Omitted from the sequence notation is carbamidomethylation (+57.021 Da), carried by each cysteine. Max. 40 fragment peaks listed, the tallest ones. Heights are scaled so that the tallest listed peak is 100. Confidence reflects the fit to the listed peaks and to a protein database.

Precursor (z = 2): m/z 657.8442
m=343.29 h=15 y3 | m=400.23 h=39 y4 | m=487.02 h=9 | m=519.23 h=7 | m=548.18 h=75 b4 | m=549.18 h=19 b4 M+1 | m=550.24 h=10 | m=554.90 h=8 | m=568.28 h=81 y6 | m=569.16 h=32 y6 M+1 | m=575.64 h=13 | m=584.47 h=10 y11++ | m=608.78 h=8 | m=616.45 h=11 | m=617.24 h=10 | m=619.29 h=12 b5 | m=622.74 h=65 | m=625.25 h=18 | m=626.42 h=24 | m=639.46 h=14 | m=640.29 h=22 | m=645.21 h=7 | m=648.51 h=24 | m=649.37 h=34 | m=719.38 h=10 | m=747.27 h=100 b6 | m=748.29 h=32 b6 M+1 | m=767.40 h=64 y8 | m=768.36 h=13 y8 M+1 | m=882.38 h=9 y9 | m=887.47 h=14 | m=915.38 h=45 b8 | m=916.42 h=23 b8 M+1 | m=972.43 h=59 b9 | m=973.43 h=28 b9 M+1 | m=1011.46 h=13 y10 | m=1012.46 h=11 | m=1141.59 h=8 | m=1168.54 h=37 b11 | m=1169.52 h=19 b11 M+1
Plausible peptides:
1. FREDAQPAGPVK, 99%
Elemental formula: C58H91N17O18; Measured neutral mass: 1313.674 Da

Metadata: Organism of origin: Chlamydomonas reinhardtii. Peptides were produced with trypsin as the protease. Fragments were measured at unit resolution, so match them within 0.5 m/z.